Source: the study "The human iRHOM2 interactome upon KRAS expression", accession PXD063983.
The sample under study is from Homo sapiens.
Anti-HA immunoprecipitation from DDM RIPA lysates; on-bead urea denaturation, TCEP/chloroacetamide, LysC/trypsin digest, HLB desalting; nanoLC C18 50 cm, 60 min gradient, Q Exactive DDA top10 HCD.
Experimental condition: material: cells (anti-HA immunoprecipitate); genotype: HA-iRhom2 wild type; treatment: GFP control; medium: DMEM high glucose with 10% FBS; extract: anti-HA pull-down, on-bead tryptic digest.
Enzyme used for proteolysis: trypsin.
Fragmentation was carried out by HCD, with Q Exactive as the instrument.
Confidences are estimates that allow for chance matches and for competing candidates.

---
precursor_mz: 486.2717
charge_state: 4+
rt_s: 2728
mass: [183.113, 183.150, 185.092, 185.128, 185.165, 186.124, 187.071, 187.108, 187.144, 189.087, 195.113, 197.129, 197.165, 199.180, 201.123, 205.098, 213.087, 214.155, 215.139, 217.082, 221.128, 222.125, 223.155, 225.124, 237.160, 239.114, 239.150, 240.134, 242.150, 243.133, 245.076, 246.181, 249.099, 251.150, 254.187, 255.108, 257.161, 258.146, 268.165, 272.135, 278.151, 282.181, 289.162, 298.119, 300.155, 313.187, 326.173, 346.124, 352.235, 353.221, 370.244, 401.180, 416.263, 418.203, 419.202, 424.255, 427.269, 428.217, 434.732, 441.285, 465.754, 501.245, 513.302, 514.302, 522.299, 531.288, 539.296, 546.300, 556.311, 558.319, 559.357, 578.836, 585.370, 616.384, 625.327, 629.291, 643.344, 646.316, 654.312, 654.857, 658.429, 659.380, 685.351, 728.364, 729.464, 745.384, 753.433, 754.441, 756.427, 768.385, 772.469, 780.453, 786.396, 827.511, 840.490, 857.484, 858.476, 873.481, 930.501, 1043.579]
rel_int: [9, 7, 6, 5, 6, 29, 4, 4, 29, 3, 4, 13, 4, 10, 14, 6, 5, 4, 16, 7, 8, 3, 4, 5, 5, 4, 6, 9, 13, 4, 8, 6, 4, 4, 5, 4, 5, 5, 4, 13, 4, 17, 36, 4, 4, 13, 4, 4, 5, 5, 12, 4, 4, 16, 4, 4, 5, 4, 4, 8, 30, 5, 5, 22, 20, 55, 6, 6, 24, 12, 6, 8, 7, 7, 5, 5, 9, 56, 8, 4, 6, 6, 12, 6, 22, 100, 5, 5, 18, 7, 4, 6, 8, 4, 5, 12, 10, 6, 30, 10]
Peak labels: y6+ at 745.384 | y5+ at 646.316 | y4+ at 531.288 | y2+ at 289.162 | y7++ at 465.754 | y7+ at 930.501 | int(TL-CO) at 187.144 | b5+ at 556.311 | y8++ at 522.299 | int(TL) at 215.139 | y3+ at 418.203 | int(TL-H2O) at 197.129 | y2-NH3+ at 272.135 | int(QL) at 242.150 | int(QLA) at 313.187 | b3+ at 370.244 | b6+ at 685.351 | y8+ at 1043.579 | b2-NH3+ at 240.134 | int(DE) at 245.076 | b4+ at 441.285 | y9++ at 578.836 | b7+ at 786.396 | b7-H2O+ at 768.385 | int(DE-CO) at 217.082 | b2-H2O+ at 239.150 | y6-NH3+ at 728.364 | int(LE-H2O) at 225.124 | int(LA) at 185.128 | b2+ at 257.161 | int(LK[Carbamidomethyl]VD) at 513.302 | b3-H2O+ at 352.235 | b3-NH3+ at 353.221 | y5-NH3+ at 629.291 | int(DET) at 346.124 | int(AD) at 187.071 | b4-NH3+ at 424.255 | int(LAD) at 300.155 | int(QL-CO) at 214.155 | int(QLAD) at 428.217 | y3-NH3+ at 401.180 | int(LE) at 243.133
Leading candidate: KQLADETLLK[Carbamidomethyl]VDLENR (0.90)
Bonds covered: 13 of 15
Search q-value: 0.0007
Source protein: Lamin-B1 (LMNB1, P20700)
Position in protein: 182-197
Species: Homo sapiens
Measured neutral mass: 1941.058 Da
Residues the ladder does not order: K1-Q2, N15-R16